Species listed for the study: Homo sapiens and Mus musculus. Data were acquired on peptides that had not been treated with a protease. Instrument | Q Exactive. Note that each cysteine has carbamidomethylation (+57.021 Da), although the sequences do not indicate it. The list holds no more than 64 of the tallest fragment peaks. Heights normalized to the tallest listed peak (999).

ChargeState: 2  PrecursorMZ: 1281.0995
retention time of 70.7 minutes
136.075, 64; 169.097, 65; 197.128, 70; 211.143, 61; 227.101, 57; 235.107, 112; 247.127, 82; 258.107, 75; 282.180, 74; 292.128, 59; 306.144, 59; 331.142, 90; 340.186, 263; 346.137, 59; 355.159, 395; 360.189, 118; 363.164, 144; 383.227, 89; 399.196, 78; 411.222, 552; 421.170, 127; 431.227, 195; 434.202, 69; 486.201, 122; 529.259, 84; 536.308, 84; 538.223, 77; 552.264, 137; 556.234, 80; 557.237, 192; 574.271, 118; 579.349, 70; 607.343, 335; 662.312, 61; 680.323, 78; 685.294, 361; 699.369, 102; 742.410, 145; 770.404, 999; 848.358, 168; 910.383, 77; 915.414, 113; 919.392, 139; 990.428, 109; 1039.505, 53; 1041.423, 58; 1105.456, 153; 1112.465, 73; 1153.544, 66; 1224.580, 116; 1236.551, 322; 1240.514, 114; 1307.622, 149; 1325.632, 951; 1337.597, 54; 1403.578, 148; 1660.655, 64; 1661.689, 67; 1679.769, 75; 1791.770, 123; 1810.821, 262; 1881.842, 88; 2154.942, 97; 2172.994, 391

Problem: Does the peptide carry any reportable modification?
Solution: Modifications to report: none.

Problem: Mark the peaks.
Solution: imm Y at 136.075; b2 at 169.097; int. PV at 197.128; int. PL at 211.143; int. EP at 227.101; int. YA at 235.107; y2 at 247.127; int. EQ at 258.107; b3 at 282.180; int. QY at 292.128; int. YAA at 306.144; int. QMA at 331.142; int. PLE at 340.186; int. PEQ at 355.159; int. PVY at 360.189; int. AQY at 363.164; a4 at 383.227; b4 at 411.222; int. YAAD at 421.170; int. AQYA at 434.202; int. PEQM at 486.201; int. PLEPV at 536.308; y5 at 552.264; int. PGDNAT at 556.234; int. PEQMA at 557.237; a6 at 579.349; b6 at 607.343; y6-H2O at 662.312; y6 at 680.323; int. PEQMAQ at 685.294; int. PLEPVY at 699.369; a7 at 742.410; b7 at 770.404; b10 at 1039.505; b11 at 1153.544; b12 at 1224.580; y11 at 1236.551; b13-H2O at 1307.622; b13 at 1325.632; y12 at 1337.597; b16 at 1679.769; y17 at 1791.770; b17 at 1810.821; b20 at 2172.994

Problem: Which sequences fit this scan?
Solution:
1) APLEPVYPGDNATPEQMAQYAADL 99%

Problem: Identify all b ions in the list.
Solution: b2, b3, b4, b6, b7, b10, b11, b12, b13, b16, b17 and b20.

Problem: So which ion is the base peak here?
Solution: The peak at m/z 770.404 is b7: the first 7 residues (APLEPVY), charge 1+.